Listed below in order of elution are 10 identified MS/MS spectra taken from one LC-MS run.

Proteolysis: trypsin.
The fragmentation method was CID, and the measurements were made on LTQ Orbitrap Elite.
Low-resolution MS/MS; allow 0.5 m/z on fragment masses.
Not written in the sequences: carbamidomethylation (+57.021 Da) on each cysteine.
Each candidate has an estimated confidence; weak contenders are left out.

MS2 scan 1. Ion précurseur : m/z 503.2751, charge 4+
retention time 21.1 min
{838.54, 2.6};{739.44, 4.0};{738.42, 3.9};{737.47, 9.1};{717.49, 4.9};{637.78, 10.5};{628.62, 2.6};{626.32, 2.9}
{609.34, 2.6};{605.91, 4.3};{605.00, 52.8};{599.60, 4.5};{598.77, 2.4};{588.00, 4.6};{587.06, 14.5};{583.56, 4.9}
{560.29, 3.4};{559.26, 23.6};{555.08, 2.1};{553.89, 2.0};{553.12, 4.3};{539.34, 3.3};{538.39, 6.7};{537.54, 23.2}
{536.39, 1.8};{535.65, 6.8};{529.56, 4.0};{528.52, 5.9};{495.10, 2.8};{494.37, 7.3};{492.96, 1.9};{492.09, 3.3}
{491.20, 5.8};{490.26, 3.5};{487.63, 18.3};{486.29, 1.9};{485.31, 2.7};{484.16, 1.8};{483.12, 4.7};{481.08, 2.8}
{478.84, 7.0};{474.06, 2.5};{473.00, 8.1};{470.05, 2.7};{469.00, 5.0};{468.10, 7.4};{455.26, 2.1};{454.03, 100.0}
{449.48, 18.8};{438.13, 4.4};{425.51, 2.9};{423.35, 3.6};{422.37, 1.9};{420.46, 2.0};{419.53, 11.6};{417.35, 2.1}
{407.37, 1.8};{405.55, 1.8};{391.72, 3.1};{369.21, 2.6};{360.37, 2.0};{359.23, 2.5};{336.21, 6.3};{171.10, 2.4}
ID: VVHASDKTVEVKPGM(+15.99)K(+42.01)AR
How sure: 0.90
Calculated mass: 2009.0728 Da; Stretches of unproven order: A4-S5, V11-K12, P13-R18
Ion assignments: 605.00 y16^3; 559.26 y15^3; 537.54 y9^2; 587.06 y10^2; 419.53 y11-18^3 or b8^2; 637.78 y11^2 or y17^3; 737.47 b7; 473.00 y8^2; 494.37 b5; 336.21 b3; 717.49 y6; 738.42 b7 13C; 838.54 b8; 609.34 b6

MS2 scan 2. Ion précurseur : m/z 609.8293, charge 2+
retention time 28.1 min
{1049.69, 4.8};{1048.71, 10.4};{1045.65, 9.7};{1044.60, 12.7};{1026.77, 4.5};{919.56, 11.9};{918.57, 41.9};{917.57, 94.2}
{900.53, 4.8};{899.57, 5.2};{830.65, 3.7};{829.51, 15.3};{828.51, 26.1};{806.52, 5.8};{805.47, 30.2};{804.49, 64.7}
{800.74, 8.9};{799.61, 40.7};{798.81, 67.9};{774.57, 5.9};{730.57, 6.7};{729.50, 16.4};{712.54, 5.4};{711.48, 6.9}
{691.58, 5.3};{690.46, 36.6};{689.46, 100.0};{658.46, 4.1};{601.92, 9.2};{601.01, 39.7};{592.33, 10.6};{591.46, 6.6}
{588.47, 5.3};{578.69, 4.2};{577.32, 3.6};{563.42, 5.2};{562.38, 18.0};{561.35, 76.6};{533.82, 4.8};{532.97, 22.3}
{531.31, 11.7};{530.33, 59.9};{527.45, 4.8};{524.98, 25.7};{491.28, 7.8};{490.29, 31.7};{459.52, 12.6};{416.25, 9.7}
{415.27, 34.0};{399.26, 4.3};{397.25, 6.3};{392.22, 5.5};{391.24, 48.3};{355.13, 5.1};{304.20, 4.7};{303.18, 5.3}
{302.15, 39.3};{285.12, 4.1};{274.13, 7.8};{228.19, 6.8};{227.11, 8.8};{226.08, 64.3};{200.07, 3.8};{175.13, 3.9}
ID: K(+42.01)MLDKAVSER
How sure: 0.95
Calculated mass: 1217.6438 Da; Stretches of unproven order: none
Ion assignments: 689.46 y6; 917.57 y8; 561.35 y5; 804.49 y7; 530.33 b4; 391.24 y3; 918.57 y8 13C; 601.01 prec-18^2; 302.15 b2; 690.46 y6 13C; 415.27 b3; 490.29 y4; 805.47 y7 13C; 828.51 b7; 524.98 y9^2; 562.38 y5 13C; 729.50 b6; 829.51 b7 13C; 1044.60 b9; 459.52 y8^2; 531.31 b4 13C; 1048.71 y9; 1045.65 b9 13C; 416.25 b3 13C; 491.28 y4 13C; 274.13 a2; 711.48 b6-18; 730.57 b6 13C; 397.25 b3-18; 392.22 y3 13C; 899.57 y8-18; 1049.69 y9 13C; 304.20 y2; 285.12 b2-17; 658.46 b5; 175.13 y1

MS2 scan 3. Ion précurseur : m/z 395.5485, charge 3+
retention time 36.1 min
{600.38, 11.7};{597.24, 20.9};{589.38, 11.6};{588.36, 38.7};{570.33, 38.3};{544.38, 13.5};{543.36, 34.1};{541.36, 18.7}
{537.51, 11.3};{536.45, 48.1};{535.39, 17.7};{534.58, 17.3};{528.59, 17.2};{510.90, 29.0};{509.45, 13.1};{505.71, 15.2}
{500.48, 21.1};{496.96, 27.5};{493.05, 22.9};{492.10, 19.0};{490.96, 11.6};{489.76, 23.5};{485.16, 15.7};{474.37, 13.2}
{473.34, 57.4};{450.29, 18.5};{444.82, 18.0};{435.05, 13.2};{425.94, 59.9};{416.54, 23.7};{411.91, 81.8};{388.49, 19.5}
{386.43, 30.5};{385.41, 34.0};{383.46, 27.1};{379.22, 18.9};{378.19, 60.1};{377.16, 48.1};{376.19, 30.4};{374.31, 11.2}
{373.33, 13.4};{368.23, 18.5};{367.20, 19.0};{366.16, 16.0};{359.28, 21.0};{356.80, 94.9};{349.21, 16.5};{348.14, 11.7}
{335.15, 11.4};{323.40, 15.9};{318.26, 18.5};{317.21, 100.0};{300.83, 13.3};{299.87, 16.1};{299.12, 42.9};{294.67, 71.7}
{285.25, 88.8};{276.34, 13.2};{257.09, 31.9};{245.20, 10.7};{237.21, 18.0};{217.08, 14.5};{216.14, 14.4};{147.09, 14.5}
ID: SKSFFDGVK(+42.01)K
How sure: 0.95
Calculated mass: 1183.6237 Da; Stretches of unproven order: S1-K2, S3-F4
Ion assignments: 317.21 y2; 356.80 b6^2; 294.67 y5^2; 473.34 y4; 299.12 b5^2 or y2-18; 588.36 y5; 385.41 b7^2; 597.24 b5; 450.29 b4; 147.09 y1; 216.14 b2; 474.37 y4 13C; 589.38 y5 13C

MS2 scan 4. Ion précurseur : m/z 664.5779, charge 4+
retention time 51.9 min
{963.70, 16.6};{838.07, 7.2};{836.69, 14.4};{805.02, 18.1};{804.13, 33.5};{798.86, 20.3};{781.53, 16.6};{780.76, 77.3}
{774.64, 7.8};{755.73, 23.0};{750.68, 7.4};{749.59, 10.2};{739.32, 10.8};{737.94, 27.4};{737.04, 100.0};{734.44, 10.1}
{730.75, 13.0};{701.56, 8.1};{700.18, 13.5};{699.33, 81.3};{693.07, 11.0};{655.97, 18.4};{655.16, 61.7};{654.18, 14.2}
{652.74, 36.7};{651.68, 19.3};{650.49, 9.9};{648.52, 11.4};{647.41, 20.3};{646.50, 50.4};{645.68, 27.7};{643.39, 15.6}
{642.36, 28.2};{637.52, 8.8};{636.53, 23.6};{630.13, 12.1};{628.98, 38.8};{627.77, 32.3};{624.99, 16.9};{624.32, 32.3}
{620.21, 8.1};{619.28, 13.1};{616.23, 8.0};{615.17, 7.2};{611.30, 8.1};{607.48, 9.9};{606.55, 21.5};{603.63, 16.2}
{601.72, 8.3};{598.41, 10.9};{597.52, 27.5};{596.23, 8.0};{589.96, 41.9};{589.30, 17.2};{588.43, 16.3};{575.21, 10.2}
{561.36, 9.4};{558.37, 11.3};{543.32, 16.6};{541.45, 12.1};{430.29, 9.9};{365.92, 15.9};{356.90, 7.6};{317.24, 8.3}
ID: SGTAMLVDDYGHHPTEVDATIKAAR
How sure: 0.99
Calculated mass: 2654.2759 Da; Stretches of unproven order: S1-G2, T3-M5, V7-D8, D9-H12, P14-D18, A19-T20, I21-R25
Ion assignments: 737.04 y20^3; 699.33 y19^3; 780.76 y21^3 or b22^3; 804.13 y22^3 or b23^3; 624.32 b12^2; 627.77 y17^3; 642.36 b7-18 or y6-17; 636.53 y12^2; 963.70 b18^2; 543.32 b6-18; 365.92 y7^2; 558.37 y5; 693.07 b13^2; 561.36 b6; 317.24 y3 or b4; 356.90 y7-18^2; 838.07 y23^3; 615.17 b12-18^2

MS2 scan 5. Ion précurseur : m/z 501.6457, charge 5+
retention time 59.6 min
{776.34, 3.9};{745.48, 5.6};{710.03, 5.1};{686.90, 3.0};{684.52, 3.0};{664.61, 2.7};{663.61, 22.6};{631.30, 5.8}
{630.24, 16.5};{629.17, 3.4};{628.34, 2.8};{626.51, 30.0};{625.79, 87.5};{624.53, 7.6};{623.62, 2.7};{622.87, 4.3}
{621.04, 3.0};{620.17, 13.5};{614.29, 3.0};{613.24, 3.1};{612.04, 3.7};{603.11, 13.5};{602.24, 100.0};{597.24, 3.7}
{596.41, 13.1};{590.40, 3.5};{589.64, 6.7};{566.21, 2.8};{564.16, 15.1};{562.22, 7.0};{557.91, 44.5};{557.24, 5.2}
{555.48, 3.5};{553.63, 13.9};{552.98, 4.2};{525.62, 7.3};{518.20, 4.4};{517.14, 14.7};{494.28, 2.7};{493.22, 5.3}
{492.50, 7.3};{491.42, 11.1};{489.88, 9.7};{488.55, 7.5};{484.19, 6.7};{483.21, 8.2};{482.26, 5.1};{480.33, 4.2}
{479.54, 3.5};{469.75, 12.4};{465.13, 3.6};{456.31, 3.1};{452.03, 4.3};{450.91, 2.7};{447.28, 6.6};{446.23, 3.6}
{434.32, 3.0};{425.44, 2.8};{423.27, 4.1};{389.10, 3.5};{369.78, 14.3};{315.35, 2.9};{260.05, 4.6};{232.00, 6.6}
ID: CVEQLANWHKELEEYKNASR
How sure: 0.99
Calculated mass: 2503.1914 Da; Stretches of unproven order: C1-V2, W8-E14, Y15-K16, N17-R20
Ion assignments: 602.24 y14^3; 625.79 y15^3; 663.61 y16^3; 630.24 b5; 564.16 y13^3; 517.14 b4; 369.78 y6^2; 447.28 y4; 631.30 b5 13C; 260.05 b2; 518.20 b4 13C; 389.10 b3

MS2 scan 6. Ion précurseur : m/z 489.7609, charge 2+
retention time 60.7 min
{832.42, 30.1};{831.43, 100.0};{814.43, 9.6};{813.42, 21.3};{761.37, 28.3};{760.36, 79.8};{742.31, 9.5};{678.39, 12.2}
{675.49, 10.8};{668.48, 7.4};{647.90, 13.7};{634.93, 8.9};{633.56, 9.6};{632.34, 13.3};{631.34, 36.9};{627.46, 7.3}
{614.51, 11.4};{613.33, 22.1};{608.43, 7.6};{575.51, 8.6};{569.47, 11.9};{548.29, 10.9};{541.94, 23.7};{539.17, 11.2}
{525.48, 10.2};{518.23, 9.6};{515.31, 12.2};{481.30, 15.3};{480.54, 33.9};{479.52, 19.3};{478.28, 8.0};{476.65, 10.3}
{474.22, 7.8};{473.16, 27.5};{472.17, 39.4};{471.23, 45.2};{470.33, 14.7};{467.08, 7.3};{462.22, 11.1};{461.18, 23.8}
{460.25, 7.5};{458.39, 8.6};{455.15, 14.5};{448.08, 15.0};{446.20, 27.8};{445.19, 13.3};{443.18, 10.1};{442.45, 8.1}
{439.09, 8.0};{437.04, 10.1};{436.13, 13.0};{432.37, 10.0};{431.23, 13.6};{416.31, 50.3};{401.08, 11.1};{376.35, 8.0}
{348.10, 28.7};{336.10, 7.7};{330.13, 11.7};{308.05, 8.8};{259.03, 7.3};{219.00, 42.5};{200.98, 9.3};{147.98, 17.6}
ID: K(+42.01)FISIEAE
How sure: 0.95
Calculated mass: 977.5070 Da; Stretches of unproven order: K1-I3
Ion assignments: 831.43 b7; 760.36 b6; 416.31 b7^2; 219.00 y2; 631.34 b5; 480.54 prec-18^2; 832.42 b7 13C; 348.10 y3; 761.37 b6 13C; 461.18 y4; 613.33 b5-18; 813.42 b7-18; 147.98 y1; 431.23 b3; 632.34 b5 13C; 330.13 y3-18; 614.51 b5-18 13C; 548.29 y5; 443.18 y4-18; 518.23 b4; 742.31 b6-18

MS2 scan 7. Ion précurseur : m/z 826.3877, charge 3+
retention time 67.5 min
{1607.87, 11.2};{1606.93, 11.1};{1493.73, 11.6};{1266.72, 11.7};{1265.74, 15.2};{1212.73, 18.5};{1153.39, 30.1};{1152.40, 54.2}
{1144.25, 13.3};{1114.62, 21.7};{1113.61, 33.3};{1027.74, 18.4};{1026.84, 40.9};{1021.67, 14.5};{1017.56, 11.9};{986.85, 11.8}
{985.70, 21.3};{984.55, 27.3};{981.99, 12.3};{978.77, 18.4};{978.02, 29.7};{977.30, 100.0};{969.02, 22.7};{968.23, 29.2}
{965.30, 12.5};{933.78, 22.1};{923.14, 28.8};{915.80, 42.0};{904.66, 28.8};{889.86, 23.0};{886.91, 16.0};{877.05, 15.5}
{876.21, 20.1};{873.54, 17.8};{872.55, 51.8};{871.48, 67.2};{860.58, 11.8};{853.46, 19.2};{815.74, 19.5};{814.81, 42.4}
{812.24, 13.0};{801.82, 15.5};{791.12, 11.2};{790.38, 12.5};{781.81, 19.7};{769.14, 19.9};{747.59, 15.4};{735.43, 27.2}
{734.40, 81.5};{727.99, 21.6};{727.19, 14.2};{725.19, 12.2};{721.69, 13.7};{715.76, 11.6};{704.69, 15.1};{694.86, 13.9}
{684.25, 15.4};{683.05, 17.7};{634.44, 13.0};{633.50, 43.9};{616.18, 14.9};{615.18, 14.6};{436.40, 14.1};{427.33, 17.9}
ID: RAQWSTMCMLVELHTQSQDR
How sure: 0.99
Calculated mass: 2476.1410 Da; Stretches of unproven order: R1-L10, Q16-R20
Ion assignments: 734.40 y6; 871.48 y7; 1152.40 b19^2 or b9; 633.50 b10^2 or y5; 1113.61 y9; 978.02 b16-18^2; 923.14 b15^2; 984.55 y8; 735.43 y6 13C; 1114.62 y9 13C; 985.70 y8 13C; 853.46 y7-18; 1212.73 y10; 683.05 b11^2; 747.59 b12^2; 1265.74 b10; 1021.67 b17-18^2 or b8; 436.40 y7^2; 1266.72 b10 13C; 1493.73 b12; 1607.87 b13 13C; 1606.93 b13

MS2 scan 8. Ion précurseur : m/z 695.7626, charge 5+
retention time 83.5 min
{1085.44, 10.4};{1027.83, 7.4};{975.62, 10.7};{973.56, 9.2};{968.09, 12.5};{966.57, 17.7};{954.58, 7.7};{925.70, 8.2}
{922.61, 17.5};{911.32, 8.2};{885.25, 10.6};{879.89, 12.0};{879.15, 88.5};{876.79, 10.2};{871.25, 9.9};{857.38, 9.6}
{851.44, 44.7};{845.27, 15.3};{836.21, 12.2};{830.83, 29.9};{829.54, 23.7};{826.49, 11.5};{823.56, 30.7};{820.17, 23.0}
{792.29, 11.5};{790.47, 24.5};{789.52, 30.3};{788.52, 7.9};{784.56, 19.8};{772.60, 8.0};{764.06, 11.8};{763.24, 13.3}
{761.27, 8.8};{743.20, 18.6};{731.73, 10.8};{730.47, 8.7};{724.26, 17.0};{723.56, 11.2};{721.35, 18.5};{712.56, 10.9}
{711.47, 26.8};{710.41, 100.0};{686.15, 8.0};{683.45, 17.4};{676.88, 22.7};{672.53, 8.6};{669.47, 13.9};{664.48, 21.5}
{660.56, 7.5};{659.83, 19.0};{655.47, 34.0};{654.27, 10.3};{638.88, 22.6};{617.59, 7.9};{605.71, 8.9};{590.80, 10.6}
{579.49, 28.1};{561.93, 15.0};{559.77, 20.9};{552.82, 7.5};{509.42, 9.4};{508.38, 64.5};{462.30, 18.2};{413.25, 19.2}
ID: FKLLGDDPKEEEKLESHLQNLSTLMAPTYK
How sure: 0.90
Calculated mass: 3473.7752 Da; Stretches of unproven order: F1-D7, P8-K13, L14-S22, P27-K30
Ion assignments: 710.41 y6; 508.38 y4; 851.44 b22^3; 823.56 y7; 789.52 b7; 579.49 y5; 711.47 y6 13C; 509.42 y4 13C; 973.56 y17^2

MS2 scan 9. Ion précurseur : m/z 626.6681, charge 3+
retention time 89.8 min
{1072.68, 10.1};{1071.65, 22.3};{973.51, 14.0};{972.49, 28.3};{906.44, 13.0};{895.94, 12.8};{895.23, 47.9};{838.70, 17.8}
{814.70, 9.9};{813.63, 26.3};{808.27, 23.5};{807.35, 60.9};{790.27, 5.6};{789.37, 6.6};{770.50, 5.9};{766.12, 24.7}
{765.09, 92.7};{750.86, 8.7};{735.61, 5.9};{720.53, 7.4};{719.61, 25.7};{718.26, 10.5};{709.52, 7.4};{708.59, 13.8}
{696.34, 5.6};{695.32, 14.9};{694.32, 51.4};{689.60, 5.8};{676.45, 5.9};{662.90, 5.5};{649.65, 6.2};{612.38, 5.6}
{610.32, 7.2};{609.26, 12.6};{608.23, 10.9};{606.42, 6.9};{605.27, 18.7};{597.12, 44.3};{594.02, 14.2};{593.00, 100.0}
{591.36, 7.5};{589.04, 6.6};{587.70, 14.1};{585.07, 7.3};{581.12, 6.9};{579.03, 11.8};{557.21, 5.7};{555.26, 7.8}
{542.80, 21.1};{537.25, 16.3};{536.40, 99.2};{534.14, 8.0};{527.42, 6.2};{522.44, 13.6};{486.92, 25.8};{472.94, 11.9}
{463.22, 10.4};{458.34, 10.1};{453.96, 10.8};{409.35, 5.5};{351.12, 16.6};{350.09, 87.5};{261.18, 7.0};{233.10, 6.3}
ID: AMVSKGDLGLVIACLPYA
How sure: 0.99
Calculated mass: 1876.9791 Da; Stretches of unproven order: A1-M2, V3-L10, A13-C14
Ion assignments: 593.00 b12^2; 536.40 b11^2; 765.09 b15^2; 350.09 y3; 807.35 y7; 694.32 y6; 895.23 b17^2; 972.49 b10; 813.63 b16^2; 486.92 b10^2; 808.27 y7 13C; 1071.65 b11; 605.27 y5-18; 838.70 y16^2; 351.12 y3 13C; 695.32 y6 13C; 973.51 b10 13C; 708.59 b14^2; 906.44 y8; 463.22 y4; 1072.68 b11 13C; 606.42 y5-18 13C; 527.42 b11-18^2; 557.21 b6-17

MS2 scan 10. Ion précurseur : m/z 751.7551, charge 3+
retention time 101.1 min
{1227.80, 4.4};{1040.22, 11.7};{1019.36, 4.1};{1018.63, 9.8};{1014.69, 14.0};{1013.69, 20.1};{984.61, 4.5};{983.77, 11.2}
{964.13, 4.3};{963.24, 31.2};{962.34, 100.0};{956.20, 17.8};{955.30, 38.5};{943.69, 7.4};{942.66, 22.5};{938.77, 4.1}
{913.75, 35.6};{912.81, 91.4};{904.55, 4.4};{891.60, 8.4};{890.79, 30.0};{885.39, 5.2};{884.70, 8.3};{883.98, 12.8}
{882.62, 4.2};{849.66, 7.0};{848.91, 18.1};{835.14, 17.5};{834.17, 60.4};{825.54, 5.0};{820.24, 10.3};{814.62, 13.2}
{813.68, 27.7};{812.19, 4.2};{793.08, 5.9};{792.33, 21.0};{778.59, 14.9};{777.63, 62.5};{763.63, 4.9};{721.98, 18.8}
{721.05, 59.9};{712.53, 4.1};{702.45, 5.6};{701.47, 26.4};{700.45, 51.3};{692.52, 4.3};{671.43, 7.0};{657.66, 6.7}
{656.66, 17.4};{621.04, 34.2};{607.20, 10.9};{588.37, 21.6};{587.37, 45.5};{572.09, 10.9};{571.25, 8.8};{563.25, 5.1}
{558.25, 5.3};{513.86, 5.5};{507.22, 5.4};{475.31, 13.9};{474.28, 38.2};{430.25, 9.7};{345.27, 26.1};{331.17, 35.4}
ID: CGIVGAIAQRDVAEILLEGLR
How sure: 0.90
Calculated mass: 2252.2311 Da; Stretches of unproven order: C1-G2, A8-Q9
Ion assignments: 962.34 y18^2; 912.81 y17^2; 777.63 b15^2; 834.17 b16^2; 721.05 b14^2; 700.45 y6; 587.37 y5; 955.30 b18^2; 474.28 y4; 331.17 b3; 621.04 b12^2; 890.79 b17^2; 813.68 y7; 701.47 y6 13C; 345.27 y3; 942.66 y8; 588.37 y5 13C; 792.33 y14^2; 1013.69 y9; 848.91 y15^2; 656.66 b13^2; 1014.69 y9 13C; 475.31 y4 13C; 814.62 y7 13C; 883.98 y16^2; 1040.22 b20^2; 983.77 b19^2; 1018.63 y19^2; 430.25 b4; 571.25 b11^2; 943.69 y8 13C; 671.43 b7; 513.86 b10^2; 558.25 b6; 1227.80 y11; 692.52 y12^2